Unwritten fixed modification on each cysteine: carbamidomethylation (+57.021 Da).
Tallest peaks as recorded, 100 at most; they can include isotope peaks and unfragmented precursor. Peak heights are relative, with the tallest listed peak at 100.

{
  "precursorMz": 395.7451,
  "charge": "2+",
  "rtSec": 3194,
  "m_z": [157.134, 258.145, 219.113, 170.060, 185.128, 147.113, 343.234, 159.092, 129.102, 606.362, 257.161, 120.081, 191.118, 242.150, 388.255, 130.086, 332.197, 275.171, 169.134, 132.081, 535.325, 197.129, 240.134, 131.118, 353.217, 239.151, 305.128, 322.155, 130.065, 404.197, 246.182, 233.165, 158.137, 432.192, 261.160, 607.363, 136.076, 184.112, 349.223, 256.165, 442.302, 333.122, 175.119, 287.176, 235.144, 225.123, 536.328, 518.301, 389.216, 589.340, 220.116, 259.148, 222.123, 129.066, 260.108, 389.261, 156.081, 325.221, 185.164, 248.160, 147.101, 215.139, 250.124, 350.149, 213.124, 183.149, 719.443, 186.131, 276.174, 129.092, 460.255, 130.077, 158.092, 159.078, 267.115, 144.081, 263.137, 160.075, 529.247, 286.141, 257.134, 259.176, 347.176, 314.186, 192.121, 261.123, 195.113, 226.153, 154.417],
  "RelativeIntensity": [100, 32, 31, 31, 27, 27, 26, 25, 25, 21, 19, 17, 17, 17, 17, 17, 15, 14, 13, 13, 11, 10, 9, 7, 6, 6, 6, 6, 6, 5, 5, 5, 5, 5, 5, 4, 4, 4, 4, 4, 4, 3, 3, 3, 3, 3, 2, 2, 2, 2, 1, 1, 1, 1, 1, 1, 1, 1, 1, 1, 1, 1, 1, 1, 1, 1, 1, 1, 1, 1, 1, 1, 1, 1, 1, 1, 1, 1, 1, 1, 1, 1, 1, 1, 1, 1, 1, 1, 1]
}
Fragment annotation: 147.113 [y1+ +K] | 275.171 [y2+ +Q] | 388.255 [y3+ +L] | 535.325 [y4+ +F] | 606.362 [y5+ +A] | 719.443 [y6+ +L] | 185.128 [b2+ +AL] | 256.165 [b3+ +A] | 129.102 [y1-H2O+] | 130.086 [y1-NH3+] | 257.161 [y2-H2O+] | 258.145 [y2-NH3+] | 518.301 [y4-NH3+] | 589.340 [y5-NH3+] | 157.134 [a2+] | 191.118 [int(AF-CO)] | 219.113 [int(AF)] | 233.165 [int(FL-CO)] | 242.150 [int(LQ)] | 261.160 [int(FL)] | 332.197 [int(LAF)] | 389.216 [int(FLQ)] | 460.255 [int(AFLQ)] | 120.081 [Imm-F] | 158.137 [a2+ iso1] | 186.131 [b2+ iso1] | 192.121 [int(AF-CO) iso1] | 220.116 [int(AF) iso1] | 259.148 [y2-NH3+ iso1] | 276.174 [y2+ iso1] | 389.261 [y3+ iso1] | 536.328 [y4+ iso1] | 607.363 [y5+ iso1]
Best hit: ALAFLQK
Confidence in the match: high, 99%
Mass error: +1.0 ppm
Cleavages seen: 6 of 6
Protein: Galactokinase (galK, Q73KK6)
Location: 241-247
Taxon: Treponema denticola
Measured neutral mass: 789.476 Da
Residues the ladder does not order: none

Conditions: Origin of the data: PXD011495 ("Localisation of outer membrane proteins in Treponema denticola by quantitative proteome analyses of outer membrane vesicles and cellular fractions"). Derived from Treponema denticola ATCC 35405. Recorded for this sample: strain: ATCC 35405. Proteolytic enzyme: trypsin. Mass spectrometer: Q Exactive.